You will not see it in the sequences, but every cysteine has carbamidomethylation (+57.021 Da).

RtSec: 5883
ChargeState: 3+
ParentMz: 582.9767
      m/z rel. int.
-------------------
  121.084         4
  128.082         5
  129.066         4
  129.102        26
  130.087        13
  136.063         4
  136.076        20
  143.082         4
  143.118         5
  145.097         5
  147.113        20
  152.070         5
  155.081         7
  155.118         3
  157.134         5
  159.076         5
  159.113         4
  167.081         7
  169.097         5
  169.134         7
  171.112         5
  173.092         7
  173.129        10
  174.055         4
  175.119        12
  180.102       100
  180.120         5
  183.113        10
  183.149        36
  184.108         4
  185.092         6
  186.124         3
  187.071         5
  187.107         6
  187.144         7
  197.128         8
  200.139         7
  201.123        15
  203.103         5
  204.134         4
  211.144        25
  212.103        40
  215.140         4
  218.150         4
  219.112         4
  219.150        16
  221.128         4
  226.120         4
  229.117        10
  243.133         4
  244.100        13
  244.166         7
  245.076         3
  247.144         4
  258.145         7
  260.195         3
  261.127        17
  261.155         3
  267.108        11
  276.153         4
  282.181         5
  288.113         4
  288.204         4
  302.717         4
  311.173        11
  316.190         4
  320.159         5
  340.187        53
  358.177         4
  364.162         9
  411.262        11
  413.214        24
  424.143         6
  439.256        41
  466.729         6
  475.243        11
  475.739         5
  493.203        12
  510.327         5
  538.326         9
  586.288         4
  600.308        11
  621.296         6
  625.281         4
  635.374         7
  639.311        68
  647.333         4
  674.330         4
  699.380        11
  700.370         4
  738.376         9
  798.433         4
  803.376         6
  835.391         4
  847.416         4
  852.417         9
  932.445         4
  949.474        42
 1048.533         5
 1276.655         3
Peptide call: LM[Oxidation]PIEVVPNVPEHEK
Chance of being right: 0.99
Modifications: oxidation on M2; Elemental formula: C78H127N19O24S; Calculated mass: 1745.9022 Da; Error: +3.5 ppm; Explained intensity: 44%; Cleavages seen: 12 of 14; Protein match: Large ribosomal subunit protein mL49 (mrpl-49, Q21939); Protein positions: 62-76
What each peak is:
y1: 147.11
y2: 276.15
y3: 413.21
y5: 639.31
y5++: 320.16
y6: 738.38
y7: 852.42
y8: 949.47
y8++: 475.24
y9: 1048.53
y11: 1276.66
b2: 261.13
b3: 358.18
b5: 600.31
b6: 699.38
b7: 798.43
y1-H2O: 129.10
y1-NH3: 130.09
y2-H2O: 258.15
y5-H2O: 621.30
y7-NH3: 835.39
y8-NH3: 932.45
y8-NH3++: 466.73
b2-CH4SO: 197.13
b6-CH4SO: 635.37
internal VPN: 311.17
internal PIE: 340.19
internal PEH: 364.16
internal PIEV: 439.26
internal PEHE: 493.20
internal PIEVV: 538.33
internal PNVPEH: 674.33

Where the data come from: Species listed for the study: Caenorhabditis elegans and Homo sapiens. Digested with trypsin. Tandem mass spectra were obtained on Q Exactive HF by means of HCD fragmentation.